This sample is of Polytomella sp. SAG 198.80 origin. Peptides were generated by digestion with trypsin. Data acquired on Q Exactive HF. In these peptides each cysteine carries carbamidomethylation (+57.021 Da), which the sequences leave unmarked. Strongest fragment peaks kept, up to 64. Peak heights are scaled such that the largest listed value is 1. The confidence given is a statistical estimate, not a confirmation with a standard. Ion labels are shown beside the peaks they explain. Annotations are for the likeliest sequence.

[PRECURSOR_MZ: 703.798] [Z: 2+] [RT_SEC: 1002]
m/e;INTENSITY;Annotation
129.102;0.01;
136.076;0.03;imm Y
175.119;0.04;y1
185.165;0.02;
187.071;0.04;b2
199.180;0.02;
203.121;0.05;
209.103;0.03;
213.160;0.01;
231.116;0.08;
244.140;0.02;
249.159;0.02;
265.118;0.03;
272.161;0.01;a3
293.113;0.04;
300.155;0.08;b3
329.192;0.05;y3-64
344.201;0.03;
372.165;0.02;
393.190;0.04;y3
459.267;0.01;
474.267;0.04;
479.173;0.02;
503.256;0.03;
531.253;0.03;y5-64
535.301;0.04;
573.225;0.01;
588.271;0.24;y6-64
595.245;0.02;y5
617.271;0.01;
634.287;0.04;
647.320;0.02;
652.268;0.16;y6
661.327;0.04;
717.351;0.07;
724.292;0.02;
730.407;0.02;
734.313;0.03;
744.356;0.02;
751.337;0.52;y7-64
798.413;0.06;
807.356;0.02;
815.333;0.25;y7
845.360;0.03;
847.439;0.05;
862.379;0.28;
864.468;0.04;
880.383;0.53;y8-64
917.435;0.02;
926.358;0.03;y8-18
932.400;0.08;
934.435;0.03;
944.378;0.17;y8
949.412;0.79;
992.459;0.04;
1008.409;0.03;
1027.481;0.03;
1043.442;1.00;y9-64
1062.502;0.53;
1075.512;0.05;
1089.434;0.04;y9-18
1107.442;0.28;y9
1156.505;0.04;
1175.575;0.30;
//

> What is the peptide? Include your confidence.
DAIYEYGSDAM(+15.99)R [confident, 99%]
Probably co-isolated: MVIISNNCPTTR, charge 2, m/z 703.35; its peaks: b2 231.116, b3 344.201, y4 474.267, y7 862.379, y8 949.412, y9 1062.502, y10 1175.575